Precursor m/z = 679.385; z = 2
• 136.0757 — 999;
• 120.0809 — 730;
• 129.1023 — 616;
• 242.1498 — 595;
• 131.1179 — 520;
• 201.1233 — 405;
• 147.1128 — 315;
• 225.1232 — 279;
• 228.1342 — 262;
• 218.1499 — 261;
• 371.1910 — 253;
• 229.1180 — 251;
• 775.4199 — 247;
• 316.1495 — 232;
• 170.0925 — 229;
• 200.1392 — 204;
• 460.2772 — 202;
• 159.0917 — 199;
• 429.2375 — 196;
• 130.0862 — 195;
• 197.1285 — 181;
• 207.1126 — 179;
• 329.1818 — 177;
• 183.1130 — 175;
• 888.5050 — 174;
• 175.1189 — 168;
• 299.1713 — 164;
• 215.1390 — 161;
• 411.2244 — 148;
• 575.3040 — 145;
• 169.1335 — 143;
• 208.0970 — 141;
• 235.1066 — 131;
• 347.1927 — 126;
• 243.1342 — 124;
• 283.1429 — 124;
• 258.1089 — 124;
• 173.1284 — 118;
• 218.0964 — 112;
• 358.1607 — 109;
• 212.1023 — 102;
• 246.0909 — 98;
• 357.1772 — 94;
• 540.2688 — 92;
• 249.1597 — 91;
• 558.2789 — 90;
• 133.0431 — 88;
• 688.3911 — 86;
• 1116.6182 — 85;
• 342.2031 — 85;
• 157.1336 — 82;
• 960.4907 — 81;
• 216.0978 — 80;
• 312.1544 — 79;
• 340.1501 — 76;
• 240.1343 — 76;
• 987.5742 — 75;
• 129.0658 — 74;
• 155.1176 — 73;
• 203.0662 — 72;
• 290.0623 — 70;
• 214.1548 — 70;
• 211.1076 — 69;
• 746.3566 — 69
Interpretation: LQEVLSLDLEAK (99%)
Chemical formula: C60H104N14O21
Matched intensity: 45%
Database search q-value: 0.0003
Protein: V-type ATPase, D subunit (atpD, Q73M30)
Protein positions: 123-134
Observed mass: 1356.755 Da
Interpreted peaks:
- 147.1128: y1 +K
- 218.1499: y2 +A
- 347.1927: y3 +E
- 460.2772: y4 +L
- 575.3040: y5 +D
- 688.3911: y6 +L
- 775.4199: y7 +S
- 888.5050: y8 +L
- 987.5742: y9 +V
- 1116.6182: y10 +E
- 242.1498: b2 +LQ
- 371.1910: b3 +E
- 129.1023: y1-H2O
- 130.0862: y1-NH3
- 200.1392: y2-H2O
- 201.1233: y2-NH3
- 329.1818: y3-H2O
- 558.2789: y5-NH3
- 225.1232: b2-NH3
- 214.1548: a2
- 316.1495: internal SLD
- 340.1501: internal DLE-H2O
- 342.2031: internal EVL
- 357.1772: internal QEV
- 358.1607: internal DLE
- 429.2375: internal EVLS

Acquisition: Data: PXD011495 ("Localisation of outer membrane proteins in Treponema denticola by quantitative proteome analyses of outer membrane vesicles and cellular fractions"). Material from Treponema denticola ATCC 35405 was analysed. Experimental condition: strain: ATCC 35405. Peptides were produced with trypsin as the protease. The mass spectrometer was Q Exactive.